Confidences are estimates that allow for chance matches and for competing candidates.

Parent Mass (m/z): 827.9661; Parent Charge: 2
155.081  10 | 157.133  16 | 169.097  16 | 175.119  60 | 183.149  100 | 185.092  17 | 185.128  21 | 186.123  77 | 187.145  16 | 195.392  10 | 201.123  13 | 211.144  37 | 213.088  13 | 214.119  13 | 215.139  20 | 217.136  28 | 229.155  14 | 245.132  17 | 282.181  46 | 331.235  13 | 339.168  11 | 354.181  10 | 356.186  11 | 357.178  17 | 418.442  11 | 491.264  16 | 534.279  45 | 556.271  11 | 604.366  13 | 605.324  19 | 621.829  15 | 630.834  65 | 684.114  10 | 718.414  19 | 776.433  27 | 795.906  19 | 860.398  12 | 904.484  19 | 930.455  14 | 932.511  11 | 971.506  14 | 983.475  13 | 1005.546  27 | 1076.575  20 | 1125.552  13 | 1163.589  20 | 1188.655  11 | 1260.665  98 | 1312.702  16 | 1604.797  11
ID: LAPLPSATQTALC(cam)ALK (prob. 0.99)
Modifications: carbamidomethylation on C13 | Calculated monoisotopic mass: 1653.9124 Da | Matched intensity: 34% | Cleavages seen: 9 of 15 | Source protein: Oxidoreductase, FAD linked, C-terminal domain protein (Rmet_1608, Q1LMY5) | Precursor neutral mass: 1653.918 Da
Annotated peaks: 157.133 = a2; 185.128 = b2; 282.181 = b3; 331.235 = y3; 357.178 = internal PSAT; 491.264 = y4; 621.829 = y12-H2O 2+; 630.834 = y12 2+; 776.433 = y7; 904.484 = y8; 1005.546 = y9; 1076.575 = y10; 1260.665 = y12

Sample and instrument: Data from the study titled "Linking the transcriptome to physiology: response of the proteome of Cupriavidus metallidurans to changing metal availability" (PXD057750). Taxonomy: Cupriavidus metallidurans CH34. Sample details: medium: Tris-buffered mineral salt medium with sodium gluconate. Peptides were produced with trypsin as the protease. Note that the data were acquired on Orbitrap Exploris 480 with HCD fragmentation.